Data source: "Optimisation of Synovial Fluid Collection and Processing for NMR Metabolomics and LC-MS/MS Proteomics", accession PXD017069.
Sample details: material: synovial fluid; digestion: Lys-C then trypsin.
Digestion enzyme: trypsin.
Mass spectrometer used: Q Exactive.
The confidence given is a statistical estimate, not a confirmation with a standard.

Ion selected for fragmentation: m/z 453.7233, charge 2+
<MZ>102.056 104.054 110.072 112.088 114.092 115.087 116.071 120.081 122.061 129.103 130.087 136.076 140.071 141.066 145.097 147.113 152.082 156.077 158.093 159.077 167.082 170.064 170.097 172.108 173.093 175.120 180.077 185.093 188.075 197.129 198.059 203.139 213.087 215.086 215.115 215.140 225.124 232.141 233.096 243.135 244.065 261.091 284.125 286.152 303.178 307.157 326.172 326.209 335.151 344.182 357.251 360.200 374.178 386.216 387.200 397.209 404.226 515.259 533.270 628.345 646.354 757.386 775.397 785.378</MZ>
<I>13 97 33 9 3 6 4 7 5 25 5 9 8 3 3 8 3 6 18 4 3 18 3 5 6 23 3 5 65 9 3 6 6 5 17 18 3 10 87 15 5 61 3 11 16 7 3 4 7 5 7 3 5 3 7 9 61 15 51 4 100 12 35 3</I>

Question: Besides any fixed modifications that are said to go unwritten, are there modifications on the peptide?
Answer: Negative.

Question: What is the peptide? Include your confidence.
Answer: MELETAGR (0.99)

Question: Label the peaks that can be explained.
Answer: 646.354 y(6), 104.054 immonium M, 233.096 a(2), 261.091 b(2), 404.226 y(4), 533.270 y(5), 775.397 y(7), 175.120 y(1), 215.140 internal-EL-CO, 158.093 y(1)-NH3, 215.115 y(2)-NH3, 303.178 y(3), 243.135 internal-EL, 515.259 y(5)-H2O, 102.056 immonium E, 757.386 y(7)-H2O, 286.152 y(3)-NH3, 232.141 y(2), 112.088 immonium R-NH3, 387.200 y(4)-NH3, 173.093 internal-TA, 344.182 internal-LET, 374.178 b(3), 628.345 y(6)-H2O, 145.097 internal-TA-CO, 225.124 internal-EL-H2O, 326.172 internal-LET-H2O, 386.216 y(4)-H2O

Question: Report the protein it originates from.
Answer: Fibrinogen A-alpha chain (O97641), residues 89 to 96; number of other genes with the same peptide: 1.